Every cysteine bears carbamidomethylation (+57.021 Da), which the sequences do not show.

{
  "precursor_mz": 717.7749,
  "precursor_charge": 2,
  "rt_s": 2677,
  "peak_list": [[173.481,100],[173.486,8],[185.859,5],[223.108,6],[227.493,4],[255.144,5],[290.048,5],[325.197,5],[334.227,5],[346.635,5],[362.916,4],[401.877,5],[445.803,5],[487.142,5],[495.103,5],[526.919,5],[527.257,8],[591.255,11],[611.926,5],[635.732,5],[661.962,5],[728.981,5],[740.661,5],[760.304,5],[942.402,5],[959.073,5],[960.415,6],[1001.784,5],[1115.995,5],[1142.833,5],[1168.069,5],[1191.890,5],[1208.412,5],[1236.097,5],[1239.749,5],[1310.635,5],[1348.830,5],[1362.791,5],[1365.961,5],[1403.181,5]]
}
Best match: SYCGNDFPDGM(ox)R, 0.60; else other, 0.40
Measured neutral mass: 1433.535 Da
Ions assigned: 591.255 y5+; 527.257 y5-CH4SO+; 960.415 y9-CH4SO+; 223.108 a2+

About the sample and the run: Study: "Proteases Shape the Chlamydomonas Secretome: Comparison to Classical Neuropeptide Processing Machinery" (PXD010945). The sample is from Chlamydomonas reinhardtii. The sample: material: soluble secretome of mating gametes; extract: SDS-PAGE gel slice, tryptic digest. Peptides were produced with trypsin as the protease. Instrument: Orbitrap Fusion; fragmentation: HCD.